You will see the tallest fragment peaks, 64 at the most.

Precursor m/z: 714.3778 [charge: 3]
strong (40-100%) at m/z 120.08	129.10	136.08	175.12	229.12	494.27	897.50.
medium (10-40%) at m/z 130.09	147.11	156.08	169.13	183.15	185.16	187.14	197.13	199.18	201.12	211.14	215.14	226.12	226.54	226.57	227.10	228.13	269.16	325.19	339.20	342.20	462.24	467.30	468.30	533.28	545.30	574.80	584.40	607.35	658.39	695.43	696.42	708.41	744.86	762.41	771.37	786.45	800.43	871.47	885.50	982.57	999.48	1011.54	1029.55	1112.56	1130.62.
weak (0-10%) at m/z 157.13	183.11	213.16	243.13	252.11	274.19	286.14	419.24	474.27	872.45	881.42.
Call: LDLVDKLETNEYTLPQLH
Probability correct: 90%
Modifications: none | Chemical formula: C96H153N23O32 | Precursor mass error: +3.0 ppm | Bonds covered: 8 of 17 | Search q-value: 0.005 | Protein match: Fibronectin type-III domain-containing protein (Ferpe_1845, H9UEF3) | Residues: 687-704 | Peptide ends: one end was not made by the enzyme | Order not shown by the fragments: L1-D2, V4-E11, P15-Q16
Assignments: y(1)+ 156.08; y(2)+ 269.16; y(4)+ 494.27; y(5)+ 607.35; y(6)+ 708.41; y(7)+ 871.47; b(2)+ 229.12; b(3)+ 342.20; a(2)+ 201.12; internal LPQ 339.20; immonium Y 136.08

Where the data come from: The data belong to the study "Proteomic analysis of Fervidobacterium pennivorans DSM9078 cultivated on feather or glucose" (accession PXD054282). Species of origin: Fervidobacterium pennivorans DSM 9078. The study asks which enzymes the thermophilic anaerobe Fervidobacterium pennivorans DSM 9078 uses to degrade chicken feather keratin. Cells were grown with feather or glucose as the sole carbon source, and both the cellular proteome and the exoproteome were analysed by label-free shotgun proteomics. The sample: strain: DSM 9078; genome: CP003260. Protease for the digest: trypsin. Acquisition instrument: Orbitrap Exploris 480.